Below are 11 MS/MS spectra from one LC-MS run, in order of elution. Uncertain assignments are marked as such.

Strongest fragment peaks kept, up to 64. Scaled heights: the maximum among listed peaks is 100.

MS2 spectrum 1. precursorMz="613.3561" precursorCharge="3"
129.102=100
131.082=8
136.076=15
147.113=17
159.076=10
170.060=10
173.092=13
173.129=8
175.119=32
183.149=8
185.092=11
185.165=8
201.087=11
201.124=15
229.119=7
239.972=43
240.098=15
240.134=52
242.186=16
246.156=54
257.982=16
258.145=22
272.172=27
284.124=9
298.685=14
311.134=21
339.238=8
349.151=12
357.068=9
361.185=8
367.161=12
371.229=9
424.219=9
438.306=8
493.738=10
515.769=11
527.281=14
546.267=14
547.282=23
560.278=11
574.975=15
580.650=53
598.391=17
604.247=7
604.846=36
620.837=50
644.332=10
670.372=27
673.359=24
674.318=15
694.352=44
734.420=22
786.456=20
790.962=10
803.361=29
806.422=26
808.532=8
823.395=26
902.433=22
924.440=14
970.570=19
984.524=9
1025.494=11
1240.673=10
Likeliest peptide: GTVIKVPLKVEQANN[Deamidated]AR
Probability: 0.99
Other possibilities: none in contention
PTMs: deamidation on N15
Formula: C80H140N24O25
Matched intensity: 36%
Cleavages seen: 13 of 16
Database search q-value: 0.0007
Order not fixed by the main ion series: G1-T2, P7-L8, A13-N14
Peak annotations:
129.102=100 ?
131.082=8 a2
136.076=15 ?
147.113=17 ?
159.076=10 b2
170.060=10 ?
173.092=13 ?
173.129=8 ?
175.119=32 y1
183.149=8 ?
185.092=11 ?
185.165=8 ?
201.087=11 ?
201.124=15 ?
229.119=7 ?
239.972=43 ?
240.098=15 ?
240.134=52 b3-H2O
242.186=16 ?
246.156=54 y2
257.982=16 ?
258.145=22 b3
272.172=27 ?
284.124=9 ?
298.685=14 ?
311.134=21 ?
339.238=8 internal PLK
349.151=12 ?
357.068=9 ?
361.185=8 y3
367.161=12 ?
371.229=9 b4
424.219=9 ?
438.306=8 internal IKVP
493.738=10 ?
515.769=11 y9^2
527.281=14 ?
546.267=14 y5
547.282=23 ?
560.278=11 ?
574.975=15 ?
580.650=53 ?
598.391=17 b6
604.247=7 ?
604.846=36 ?
620.837=50 y11^2
644.332=10 ?
670.372=27 y12^2
673.359=24 ?
674.318=15 y6
694.352=44 ?
734.420=22 y13^2
786.456=20 ?
790.962=10 y14^2
803.361=29 y7
806.422=26 ?
808.532=8 b8
823.395=26 ?
902.433=22 y8
924.440=14 ?
970.570=19 ?
984.524=9 ?
1025.494=11 ?
1240.673=10 y11

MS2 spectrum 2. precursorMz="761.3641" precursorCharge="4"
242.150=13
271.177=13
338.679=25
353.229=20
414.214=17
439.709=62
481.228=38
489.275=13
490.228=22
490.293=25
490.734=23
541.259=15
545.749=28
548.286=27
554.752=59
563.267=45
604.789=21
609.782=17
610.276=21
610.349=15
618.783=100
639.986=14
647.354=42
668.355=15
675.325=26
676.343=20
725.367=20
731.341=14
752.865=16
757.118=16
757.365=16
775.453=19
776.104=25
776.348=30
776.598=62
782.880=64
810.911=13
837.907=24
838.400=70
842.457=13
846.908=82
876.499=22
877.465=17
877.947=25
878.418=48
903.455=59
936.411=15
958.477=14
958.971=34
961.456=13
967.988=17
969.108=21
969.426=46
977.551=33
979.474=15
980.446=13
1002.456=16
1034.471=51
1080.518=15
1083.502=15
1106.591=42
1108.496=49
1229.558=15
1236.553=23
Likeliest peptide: RPVHGESDTEQLQDDDIETTKVEMLR as its M+1 isotope
Probability: 0.85
Other possibilities: none in contention
PTMs: none
Formula: C125H205N37O49S
Matched intensity: 68%
Cleavages seen: 17 of 25
Order not fixed by the main ion series: R1-V3, G5-E6, S7-D8, E23-R26
Peak annotations:
242.150=13 internal QL
271.177=13 y2-NH3
338.679=25 b6^2
353.229=20 b3
414.214=17 ?
439.709=62 b8^2
481.228=38 b9-H2O^2
489.275=13 y8^2
490.228=22 b9^2
490.293=25 b4
490.734=23 b9^2 iso1
541.259=15 ?
545.749=28 b10-H2O^2
548.286=27 y4
554.752=59 b10^2
563.267=45 ?
604.789=21 ?
609.782=17 b11-H2O^2
610.276=21 b11-NH3^2
610.349=15 y10^2
618.783=100 b11^2
639.986=14 ?
647.354=42 y5
668.355=15 ?
675.325=26 b12^2
676.343=20 b6
725.367=20 y12^2
731.341=14 ?
752.865=16 ?
757.118=16 ?
757.365=16 ?
775.453=19 y6
776.104=25 ?
776.348=30 ?
776.598=62 ?
782.880=64 y13^2
810.911=13 ?
837.907=24 y14-H2O^2
838.400=70 y14-NH3^2
842.457=13 ?
846.908=82 y14^2
876.499=22 y7
877.465=17 ?
877.947=25 ?
878.418=48 b8
903.455=59 y15^2
936.411=15 ?
958.477=14 y16-H2O^2
958.971=34 y16-NH3^2
961.456=13 b9-H2O
967.988=17 ?
969.108=21 ?
969.426=46 ?
977.551=33 y8
979.474=15 b9
980.446=13 ?
1002.456=16 ?
1034.471=51 ?
1080.518=15 ?
1083.502=15 b19^2
1106.591=42 y9
1108.496=49 b10
1229.558=15 ?
1236.553=23 b11

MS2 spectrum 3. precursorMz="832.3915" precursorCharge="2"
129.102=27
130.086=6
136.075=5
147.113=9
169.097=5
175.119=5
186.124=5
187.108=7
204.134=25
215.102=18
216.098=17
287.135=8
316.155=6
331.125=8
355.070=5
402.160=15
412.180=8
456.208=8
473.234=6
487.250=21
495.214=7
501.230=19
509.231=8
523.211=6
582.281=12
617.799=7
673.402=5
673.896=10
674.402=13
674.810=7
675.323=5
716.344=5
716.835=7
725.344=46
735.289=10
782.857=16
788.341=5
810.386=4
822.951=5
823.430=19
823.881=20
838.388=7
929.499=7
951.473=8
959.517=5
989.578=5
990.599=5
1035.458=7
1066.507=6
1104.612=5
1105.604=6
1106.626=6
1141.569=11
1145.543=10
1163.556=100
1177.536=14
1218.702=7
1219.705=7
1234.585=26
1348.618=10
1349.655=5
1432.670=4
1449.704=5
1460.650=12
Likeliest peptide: VDTNAPDLSLEGPEGK with a sodium ion in place of a proton (+21.982 Da) (unlocalised)
Probability: 0.90
Other possibilities: none in contention
Peak annotations:
129.102=27 y1-H2O
130.086=6 y1-NH3
136.075=5 ?
147.113=9 y1
169.097=5 internal AP
175.119=5 ?
186.124=5 y2-H2O
187.108=7 a2
204.134=25 y2
215.102=18 b2
216.098=17 internal TN
287.135=8 internal TNA
316.155=6 ?
331.125=8 internal DTN
355.070=5 ?
402.160=15 internal DTNA
412.180=8 b4-H2O
456.208=8 ?
473.234=6 a5
487.250=21 y5
495.214=7 ?
501.230=19 b5
509.231=8 ?
523.211=6 ?
582.281=12 y11^2
617.799=7 y12^2
673.402=5 ?
673.896=10 ?
674.402=13 ?
674.810=7 ?
675.323=5 ?
716.344=5 y14-H2O^2
716.835=7 y14-NH3^2
725.344=46 y14^2
735.289=10 b7
782.857=16 y15^2
788.341=5 ?
810.386=4 ?
822.951=5 ?
823.430=19 ?
823.881=20 parent-NH3^2
838.388=7 ?
929.499=7 y9
951.473=8 ?
959.517=5 ?
989.578=5 ?
990.599=5 ?
1035.458=7 ?
1066.507=6 y10
1104.612=5 ?
1105.604=6 ?
1106.626=6 ?
1141.569=11 ?
1145.543=10 y11-H2O
1163.556=100 y11
1177.536=14 b11
1218.702=7 ?
1219.705=7 ?
1234.585=26 y12
1348.618=10 ?
1349.655=5 ?
1432.670=4 ?
1449.704=5 ?
1460.650=12 b14

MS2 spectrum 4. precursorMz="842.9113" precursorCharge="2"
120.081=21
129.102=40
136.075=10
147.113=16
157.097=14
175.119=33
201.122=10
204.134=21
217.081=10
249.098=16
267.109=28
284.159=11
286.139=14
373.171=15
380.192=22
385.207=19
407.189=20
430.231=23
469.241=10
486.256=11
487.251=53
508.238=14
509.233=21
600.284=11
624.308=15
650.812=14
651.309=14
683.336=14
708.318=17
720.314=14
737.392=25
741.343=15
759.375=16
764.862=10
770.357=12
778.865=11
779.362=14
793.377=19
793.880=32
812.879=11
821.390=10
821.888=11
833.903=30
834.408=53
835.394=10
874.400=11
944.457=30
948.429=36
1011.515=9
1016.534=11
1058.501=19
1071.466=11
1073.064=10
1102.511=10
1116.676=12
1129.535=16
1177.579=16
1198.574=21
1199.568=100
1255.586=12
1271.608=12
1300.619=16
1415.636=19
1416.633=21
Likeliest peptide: VGIDTPDIDIHGPEGK with a sodium ion in place of a proton (+21.982 Da); the site is not settled
Probability: 0.90
Other possibilities: none in contention
Peak annotations:
120.081=21 ?
129.102=40 a2
136.075=10 ?
147.113=16 y1
157.097=14 b2
175.119=33 ?
201.122=10 ?
204.134=21 y2
217.081=10 internal DT
249.098=16 ?
267.109=28 ?
284.159=11 ?
286.139=14 internal GID
373.171=15 ?
380.192=22 ?
385.207=19 b4
407.189=20 ?
430.231=23 y4
469.241=10 y5-H2O
486.256=11 b5
487.251=53 y5
508.238=14 ?
509.233=21 ?
600.284=11 y11^2
624.308=15 y6
650.812=14 y12^2
651.309=14 y12^2 iso1
683.336=14 ?
708.318=17 y13^2
720.314=14 ?
737.392=25 y7
741.343=15 b14^2
759.375=16 ?
764.862=10 y14^2
770.357=12 ?
778.865=11 ?
779.362=14 ?
793.377=19 y15^2
793.880=32 y15^2 iso1
812.879=11 ?
821.390=10 ?
821.888=11 ?
833.903=30 parent-H2O^2
834.408=53 parent-NH3^2
835.394=10 ?
874.400=11 y8
944.457=30 ?
948.429=36 b9
1011.515=9 ?
1016.534=11 ?
1058.501=19 ?
1071.466=11 ?
1073.064=10 ?
1102.511=10 y10
1116.676=12 ?
1129.535=16 ?
1177.579=16 ?
1198.574=21 b11
1199.568=100 y11
1255.586=12 b12
1271.608=12 ?
1300.619=16 y12
1415.636=19 y13
1416.633=21 y13 iso1

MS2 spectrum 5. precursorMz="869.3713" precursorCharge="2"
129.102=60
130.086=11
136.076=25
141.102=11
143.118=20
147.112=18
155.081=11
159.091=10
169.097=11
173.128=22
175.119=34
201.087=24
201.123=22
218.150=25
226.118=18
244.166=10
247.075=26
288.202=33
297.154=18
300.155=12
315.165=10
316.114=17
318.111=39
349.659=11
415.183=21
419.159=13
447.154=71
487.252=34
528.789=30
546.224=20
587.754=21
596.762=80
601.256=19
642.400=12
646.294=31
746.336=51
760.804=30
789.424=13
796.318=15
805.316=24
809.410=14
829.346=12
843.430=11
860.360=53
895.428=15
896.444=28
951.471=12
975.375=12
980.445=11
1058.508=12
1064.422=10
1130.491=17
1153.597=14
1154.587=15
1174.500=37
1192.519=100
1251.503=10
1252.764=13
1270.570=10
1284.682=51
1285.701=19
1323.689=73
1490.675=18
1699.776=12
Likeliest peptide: MDAEVPDVNIEGPDAK plus a calcium ion in place of two protons (+37.947 Da), site not determined
Probability: 0.90
Other possibilities: none in contention
Peak annotations:
129.102=60 y1-H2O
130.086=11 y1-NH3
136.076=25 ?
141.102=11 ?
143.118=20 ?
147.112=18 y1
155.081=11 internal GP
159.091=10 ?
169.097=11 ?
173.128=22 ?
175.119=34 ?
201.087=24 internal AE
201.123=22 y2-NH3
218.150=25 y2
226.118=18 ?
244.166=10 ?
247.075=26 b2
288.202=33 ?
297.154=18 ?
300.155=12 internal AEV
315.165=10 y3-H2O
316.114=17 internal DAE
318.111=39 b3
349.659=11 ?
415.183=21 internal DAEV
419.159=13 a4
447.154=71 b4
487.252=34 y5
528.789=30 ?
546.224=20 b5
587.754=21 y11-H2O^2
596.762=80 y11^2
601.256=19 ?
642.400=12 ?
646.294=31 y12^2
746.336=51 y14^2
760.804=30 ?
789.424=13 ?
796.318=15 ?
805.316=24 ?
809.410=14 ?
829.346=12 ?
843.430=11 y8
860.360=53 parent-H2O^2
895.428=15 ?
896.444=28 ?
951.471=12 ?
975.375=12 ?
980.445=11 ?
1058.508=12 ?
1064.422=10 ?
1130.491=17 ?
1153.597=14 ?
1154.587=15 ?
1174.500=37 y11-H2O
1192.519=100 y11
1251.503=10 b11
1252.764=13 ?
1270.570=10 ?
1284.682=51 ?
1285.701=19 ?
1323.689=73 ?
1490.675=18 ?
1699.776=12 ?

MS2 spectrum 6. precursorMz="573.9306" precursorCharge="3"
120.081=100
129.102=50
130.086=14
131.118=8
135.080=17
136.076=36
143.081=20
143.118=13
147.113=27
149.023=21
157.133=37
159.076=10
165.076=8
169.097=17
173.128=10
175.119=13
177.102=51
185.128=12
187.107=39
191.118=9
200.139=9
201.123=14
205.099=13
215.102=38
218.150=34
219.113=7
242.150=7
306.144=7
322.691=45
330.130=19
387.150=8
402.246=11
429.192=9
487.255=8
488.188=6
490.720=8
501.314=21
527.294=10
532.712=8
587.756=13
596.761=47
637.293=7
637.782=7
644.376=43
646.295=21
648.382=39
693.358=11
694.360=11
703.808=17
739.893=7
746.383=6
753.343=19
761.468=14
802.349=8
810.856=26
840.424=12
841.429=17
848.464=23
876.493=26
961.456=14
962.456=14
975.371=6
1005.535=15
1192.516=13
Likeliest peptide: VDVDVPDVNIEGPDAK, carrying a calcium ion in place of two protons (+37.947 Da) at an undetermined site
Probability: 0.90
Other possibilities: none in contention
Peak annotations:
120.081=100 ?
129.102=50 y1-H2O
130.086=14 y1-NH3
131.118=8 ?
135.080=17 ?
136.076=36 ?
143.081=20 ?
143.118=13 ?
147.113=27 y1
149.023=21 ?
157.133=37 ?
159.076=10 ?
165.076=8 ?
169.097=17 ?
173.128=10 ?
175.119=13 ?
177.102=51 ?
185.128=12 ?
187.107=39 a2
191.118=9 ?
200.139=9 y2-H2O
201.123=14 y2-NH3
205.099=13 ?
215.102=38 b2
218.150=34 y2
219.113=7 ?
242.150=7 ?
306.144=7 ?
322.691=45 ?
330.130=19 internal DVD
387.150=8 ?
402.246=11 ?
429.192=9 ?
487.255=8 y5
488.188=6 ?
490.720=8 ?
501.314=21 ?
527.294=10 ?
532.712=8 ?
587.756=13 y11-H2O^2
596.761=47 y11^2
637.293=7 y12-H2O^2
637.782=7 y12-NH3^2
644.376=43 ?
646.295=21 y12^2
648.382=39 ?
693.358=11 ?
694.360=11 ?
703.808=17 y13^2
739.893=7 ?
746.383=6 ?
753.343=19 y14^2
761.468=14 ?
802.349=8 y15-NH3^2
810.856=26 y15^2
840.424=12 ?
841.429=17 ?
848.464=23 ?
876.493=26 ?
961.456=14 ?
962.456=14 ?
975.371=6 ?
1005.535=15 ?
1192.516=13 y11

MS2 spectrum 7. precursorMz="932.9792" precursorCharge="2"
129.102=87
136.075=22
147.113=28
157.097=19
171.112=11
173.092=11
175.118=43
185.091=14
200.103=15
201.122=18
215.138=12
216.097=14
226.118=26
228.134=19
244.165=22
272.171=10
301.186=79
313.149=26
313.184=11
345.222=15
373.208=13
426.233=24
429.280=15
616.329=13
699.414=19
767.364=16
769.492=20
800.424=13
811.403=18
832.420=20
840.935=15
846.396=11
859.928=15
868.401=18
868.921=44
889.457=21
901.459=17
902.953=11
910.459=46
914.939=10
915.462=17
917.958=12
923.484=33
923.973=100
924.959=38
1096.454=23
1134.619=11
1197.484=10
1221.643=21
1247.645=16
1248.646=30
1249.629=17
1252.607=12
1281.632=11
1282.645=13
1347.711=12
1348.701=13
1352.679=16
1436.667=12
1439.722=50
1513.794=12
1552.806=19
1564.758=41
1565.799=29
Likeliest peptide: SPQISMSDIDLNLKGPK with a sodium ion in place of a proton (+21.982 Da); the site is not settled
Probability: 0.90
Other possibilities: none in contention
Peak annotations:
129.102=87 y1-H2O
136.075=22 ?
147.113=28 y1
157.097=19 a2
171.112=11 ?
173.092=11 ?
175.118=43 ?
185.091=14 b2
200.103=15 ?
201.122=18 internal IS
215.138=12 ?
216.097=14 ?
226.118=26 internal PQ
228.134=19 internal LN
244.165=22 y2
272.171=10 ?
301.186=79 y3
313.149=26 b3
313.184=11 ?
345.222=15 ?
373.208=13 ?
426.233=24 b4
429.280=15 y4
616.329=13 ?
699.414=19 ?
767.364=16 ?
769.492=20 y7
800.424=13 ?
811.403=18 b15^2
832.420=20 y15-NH3^2
840.935=15 y15^2
846.396=11 ?
859.928=15 b16^2
868.401=18 ?
868.921=44 ?
889.457=21 y16^2
901.459=17 ?
902.953=11 ?
910.459=46 ?
914.939=10 ?
915.462=17 ?
917.958=12 ?
923.484=33 ?
923.973=100 parent-H2O^2
924.959=38 ?
1096.454=23 b10
1134.619=11 y10
1197.484=10 ?
1221.643=21 y11
1247.645=16 ?
1248.646=30 ?
1249.629=17 ?
1252.607=12 ?
1281.632=11 ?
1282.645=13 ?
1347.711=12 ?
1348.701=13 ?
1352.679=16 y12
1436.667=12 b13
1439.722=50 y13
1513.794=12 ?
1552.806=19 y14
1564.758=41 b14
1565.799=29 ?

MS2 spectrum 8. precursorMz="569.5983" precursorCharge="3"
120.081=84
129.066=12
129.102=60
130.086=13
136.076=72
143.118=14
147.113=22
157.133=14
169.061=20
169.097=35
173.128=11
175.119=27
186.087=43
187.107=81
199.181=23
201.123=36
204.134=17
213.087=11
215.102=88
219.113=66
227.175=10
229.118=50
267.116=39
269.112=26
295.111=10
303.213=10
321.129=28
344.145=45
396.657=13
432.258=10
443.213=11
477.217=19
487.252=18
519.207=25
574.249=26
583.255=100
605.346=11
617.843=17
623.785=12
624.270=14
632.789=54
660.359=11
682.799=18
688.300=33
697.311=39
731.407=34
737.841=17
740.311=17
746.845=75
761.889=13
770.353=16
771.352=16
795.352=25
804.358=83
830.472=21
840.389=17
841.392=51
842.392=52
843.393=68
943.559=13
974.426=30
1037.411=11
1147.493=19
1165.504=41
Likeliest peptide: VDVEVPDVSLEGPEGK plus a calcium ion in place of two protons (+37.947 Da), site not determined
Probability: 0.90
Other possibilities: none in contention
Peak annotations:
120.081=84 ?
129.066=12 ?
129.102=60 y1-H2O
130.086=13 y1-NH3
136.076=72 ?
143.118=14 ?
147.113=22 y1
157.133=14 ?
169.061=20 ?
169.097=35 ?
173.128=11 ?
175.119=27 ?
186.087=43 ?
187.107=81 a2
199.181=23 ?
201.123=36 ?
204.134=17 y2
213.087=11 ?
215.102=88 b2
219.113=66 ?
227.175=10 ?
229.118=50 ?
267.116=39 ?
269.112=26 ?
295.111=10 ?
303.213=10 ?
321.129=28 ?
344.145=45 internal DVE
396.657=13 ?
432.258=10 ?
443.213=11 b4
477.217=19 ?
487.252=18 y5
519.207=25 ?
574.249=26 y11-H2O^2
583.255=100 y11^2
605.346=11 ?
617.843=17 ?
623.785=12 y12-H2O^2
624.270=14 y12-NH3^2
632.789=54 y12^2
660.359=11 ?
682.799=18 ?
688.300=33 y13-H2O^2
697.311=39 y13^2
731.407=34 ?
737.841=17 y14-H2O^2
740.311=17 ?
746.845=75 y14^2
761.889=13 ?
770.353=16 ?
771.352=16 ?
795.352=25 y15-H2O^2
804.358=83 y15^2
830.472=21 ?
840.389=17 ?
841.392=51 ?
842.392=52 ?
843.393=68 ?
943.559=13 ?
974.426=30 ?
1037.411=11 ?
1147.493=19 y11-H2O
1165.504=41 y11

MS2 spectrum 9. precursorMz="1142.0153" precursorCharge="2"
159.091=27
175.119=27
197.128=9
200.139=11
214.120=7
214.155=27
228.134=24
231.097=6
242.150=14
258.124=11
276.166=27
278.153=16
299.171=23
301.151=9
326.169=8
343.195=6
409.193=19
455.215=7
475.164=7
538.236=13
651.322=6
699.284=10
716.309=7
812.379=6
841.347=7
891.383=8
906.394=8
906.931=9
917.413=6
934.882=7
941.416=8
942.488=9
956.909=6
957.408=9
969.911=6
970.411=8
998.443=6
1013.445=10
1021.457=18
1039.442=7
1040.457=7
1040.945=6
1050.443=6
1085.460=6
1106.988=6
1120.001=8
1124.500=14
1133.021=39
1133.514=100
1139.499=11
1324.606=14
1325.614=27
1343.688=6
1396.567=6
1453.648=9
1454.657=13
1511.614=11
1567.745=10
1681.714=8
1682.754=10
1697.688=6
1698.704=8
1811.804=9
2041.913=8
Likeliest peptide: unidentified

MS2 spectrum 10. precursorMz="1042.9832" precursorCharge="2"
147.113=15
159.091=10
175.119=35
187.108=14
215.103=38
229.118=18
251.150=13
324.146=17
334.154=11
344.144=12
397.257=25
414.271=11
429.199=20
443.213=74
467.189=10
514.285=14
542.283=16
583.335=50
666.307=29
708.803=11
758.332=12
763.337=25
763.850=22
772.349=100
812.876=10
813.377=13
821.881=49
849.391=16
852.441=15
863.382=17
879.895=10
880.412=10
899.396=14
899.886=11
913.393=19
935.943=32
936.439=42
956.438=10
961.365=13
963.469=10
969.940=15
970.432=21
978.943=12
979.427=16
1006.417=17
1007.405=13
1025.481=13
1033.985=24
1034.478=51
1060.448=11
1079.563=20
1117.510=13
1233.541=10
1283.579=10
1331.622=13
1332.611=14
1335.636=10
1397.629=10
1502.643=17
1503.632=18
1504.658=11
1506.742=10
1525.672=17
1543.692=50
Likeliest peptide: VDIDVPDVDVQGPDWHLK and a calcium ion in place of two protons (+37.947 Da), position not fixed by the fragments
Probability: 0.90
Other possibilities: none in contention
Peak annotations:
147.113=15 y1
159.091=10 W immonium
175.119=35 ?
187.108=14 a2
215.103=38 b2
229.118=18 internal DI
251.150=13 internal HL
324.146=17 internal WH
334.154=11 ?
344.144=12 internal DID
397.257=25 y3
414.271=11 ?
429.199=20 ?
443.213=74 b4
467.189=10 ?
514.285=14 ?
542.283=16 b5
583.335=50 y4
666.307=29 y11^2
708.803=11 ?
758.332=12 ?
763.337=25 y13-H2O^2
763.850=22 ?
772.349=100 y13^2
812.876=10 y14-H2O^2
813.377=13 y14-NH3^2
821.881=49 y14^2
849.391=16 ?
852.441=15 y7
863.382=17 ?
879.895=10 ?
880.412=10 ?
899.396=14 ?
899.886=11 ?
913.393=19 b16^2
935.943=32 y16^2
936.439=42 y16^2 iso1
956.438=10 ?
961.365=13 ?
963.469=10 y8-NH3
969.940=15 b17^2
970.432=21 ?
978.943=12 ?
979.427=16 ?
1006.417=17 b9
1007.405=13 ?
1025.481=13 ?
1033.985=24 parent-H2O^2
1034.478=51 parent-NH3^2
1060.448=11 ?
1079.563=20 y9
1117.510=13 ?
1233.541=10 b11
1283.579=10 ?
1331.622=13 y11
1332.611=14 ?
1335.636=10 ?
1397.629=10 ?
1502.643=17 b14
1503.632=18 ?
1504.658=11 ?
1506.742=10 ?
1525.672=17 y13-H2O
1543.692=50 y13

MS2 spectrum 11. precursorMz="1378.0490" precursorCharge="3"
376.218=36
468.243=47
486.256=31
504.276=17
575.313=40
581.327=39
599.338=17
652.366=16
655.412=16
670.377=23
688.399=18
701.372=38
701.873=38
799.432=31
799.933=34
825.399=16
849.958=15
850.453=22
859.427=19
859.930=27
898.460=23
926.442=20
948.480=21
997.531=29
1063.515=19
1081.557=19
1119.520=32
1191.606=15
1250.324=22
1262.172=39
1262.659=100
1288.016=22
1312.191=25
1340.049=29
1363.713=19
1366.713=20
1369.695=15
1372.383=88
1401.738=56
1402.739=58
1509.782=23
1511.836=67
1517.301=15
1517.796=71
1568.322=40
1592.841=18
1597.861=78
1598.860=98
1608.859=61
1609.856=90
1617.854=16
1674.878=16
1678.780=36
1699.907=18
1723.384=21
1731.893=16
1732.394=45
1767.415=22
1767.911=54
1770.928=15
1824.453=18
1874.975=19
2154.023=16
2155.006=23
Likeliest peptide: not identified

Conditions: The study covers Homo sapiens and Mus musculus. enzyme=trypsin. Spectra from Q Exactive.